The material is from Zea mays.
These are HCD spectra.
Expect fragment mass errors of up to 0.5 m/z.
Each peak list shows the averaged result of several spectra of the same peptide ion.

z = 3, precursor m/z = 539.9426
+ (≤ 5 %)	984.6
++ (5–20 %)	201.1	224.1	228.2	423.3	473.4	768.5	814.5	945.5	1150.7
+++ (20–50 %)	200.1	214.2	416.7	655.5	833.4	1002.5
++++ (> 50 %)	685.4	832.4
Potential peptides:
1) QINLFGIFDGHGGSR, probability 0.90
Chemical formula: C72H108N22O21; Matched intensity: 83%
Identified fragments:
685.4	y7
832.4	y8
416.7	y8++
945.5	y9
473.4	y9++
1002.5	y10
814.5	y8-H2O
984.6	y10-H2O
224.1	b2-H2O
655.5	b6-H2O
768.5	b7-H2O
214.2	a2
833.4	y8 isotope